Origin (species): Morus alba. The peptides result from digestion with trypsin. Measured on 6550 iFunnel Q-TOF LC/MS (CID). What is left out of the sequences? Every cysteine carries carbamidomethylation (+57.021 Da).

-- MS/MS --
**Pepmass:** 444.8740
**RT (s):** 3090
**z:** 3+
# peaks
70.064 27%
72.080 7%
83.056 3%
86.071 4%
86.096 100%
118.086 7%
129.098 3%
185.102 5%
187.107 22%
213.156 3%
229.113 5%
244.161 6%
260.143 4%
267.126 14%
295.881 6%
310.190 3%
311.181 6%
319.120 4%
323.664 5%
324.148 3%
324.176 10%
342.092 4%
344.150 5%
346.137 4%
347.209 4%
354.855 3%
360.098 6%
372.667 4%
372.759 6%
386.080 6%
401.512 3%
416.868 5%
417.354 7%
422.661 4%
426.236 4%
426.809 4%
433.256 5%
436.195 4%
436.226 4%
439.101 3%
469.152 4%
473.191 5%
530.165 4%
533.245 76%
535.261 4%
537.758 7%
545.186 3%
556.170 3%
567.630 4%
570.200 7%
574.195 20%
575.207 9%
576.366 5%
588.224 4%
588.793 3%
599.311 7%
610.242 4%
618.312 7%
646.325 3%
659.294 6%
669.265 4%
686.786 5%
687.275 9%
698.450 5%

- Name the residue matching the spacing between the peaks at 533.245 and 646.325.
  Peak-to-peak difference 113.080; matches leucine or isoleucine (L/I), residue mass 113.084.

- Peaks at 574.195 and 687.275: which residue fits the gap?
  The observed gap, 113.080, agrees with the residue mass of leucine or isoleucine (L/I), 113.084.

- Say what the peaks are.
  imm(P): 70.064
imm(V): 72.080
imm(L/I): 86.096
a2: 187.107
y4(2+): 267.126
y5(2+): 323.664
internal EDD-18: 342.092
b3: 344.150
internal EDD: 360.098
y3: 436.195
y4: 533.245
b5: 574.195
y5: 646.325
b6-18: 669.265
b6: 687.275

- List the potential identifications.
  - DVEDDIIPTCR 0.95

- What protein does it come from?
  NADP-dependent oxidoreductase domain-containing protein (L484_022319, W9QJ44, Morus notabilis), residues 190 to 200.

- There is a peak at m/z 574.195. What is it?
  m/z 574.195 = b5; the first 5 residues (DVEDD), charge 1+.

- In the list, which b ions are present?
  b3, b5 and b6.

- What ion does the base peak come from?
  At m/z 86.096: imm(L/I), corresponding to the immonium ion of leucine or isoleucine.